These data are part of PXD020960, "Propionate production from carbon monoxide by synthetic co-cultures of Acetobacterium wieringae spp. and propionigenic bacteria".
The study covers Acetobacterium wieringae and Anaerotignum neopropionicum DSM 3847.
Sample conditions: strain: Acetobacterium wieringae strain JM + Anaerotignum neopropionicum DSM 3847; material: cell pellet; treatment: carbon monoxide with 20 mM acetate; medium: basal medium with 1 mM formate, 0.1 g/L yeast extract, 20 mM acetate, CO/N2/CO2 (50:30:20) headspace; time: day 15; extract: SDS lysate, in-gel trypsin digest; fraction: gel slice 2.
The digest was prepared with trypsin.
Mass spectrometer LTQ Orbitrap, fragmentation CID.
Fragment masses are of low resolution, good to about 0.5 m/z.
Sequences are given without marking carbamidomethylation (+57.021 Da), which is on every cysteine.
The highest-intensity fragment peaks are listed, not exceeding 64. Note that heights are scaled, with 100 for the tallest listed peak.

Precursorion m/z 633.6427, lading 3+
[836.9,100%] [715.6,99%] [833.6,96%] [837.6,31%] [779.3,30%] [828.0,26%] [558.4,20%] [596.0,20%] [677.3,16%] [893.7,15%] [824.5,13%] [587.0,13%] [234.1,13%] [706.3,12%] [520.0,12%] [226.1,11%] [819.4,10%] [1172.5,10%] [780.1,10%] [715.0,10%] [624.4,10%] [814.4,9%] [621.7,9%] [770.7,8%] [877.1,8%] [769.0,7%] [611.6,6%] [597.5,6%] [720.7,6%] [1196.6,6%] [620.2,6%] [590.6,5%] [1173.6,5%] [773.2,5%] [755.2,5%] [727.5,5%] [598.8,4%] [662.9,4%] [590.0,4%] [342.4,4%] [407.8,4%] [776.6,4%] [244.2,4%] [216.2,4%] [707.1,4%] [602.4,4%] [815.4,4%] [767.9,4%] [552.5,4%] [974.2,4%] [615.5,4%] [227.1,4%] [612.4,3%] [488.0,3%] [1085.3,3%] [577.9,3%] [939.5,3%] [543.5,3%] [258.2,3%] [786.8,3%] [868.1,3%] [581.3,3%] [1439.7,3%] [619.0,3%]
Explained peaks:
234.1 → y2
620.2 → y6
677.3 → y7
814.4 → y8
407.8 → y8^2
1172.5 → y11
587.0 → y11^2
715.6 → y13^2
779.3 → y14^2
520.0 → y14^3
836.9 → y15^2
558.4 → y15^3
893.7 → y16^2
596.0 → y16^3
727.5 → b6
543.5 → b9^2
769.0 → b14^2
833.6 → b15^2
877.1 → b16^2
216.2 → y2-H2O
577.9 → y11-H2O^2
706.3 → y13-H2O^2
828.0 → y15-H2O^2
824.5 → b7 or b15-H2O^2
815.4 → y8 M+1
1173.6 → y11 M+1
Top candidate: IIDKPCPTCHGSGLESK [0.99]
Mods: only the fixed ones
Calculated mass: 1897.9026 Da
Explained intensity: 71%
Residues the ladder does not order: P5-C6, P7-C9, S12-L14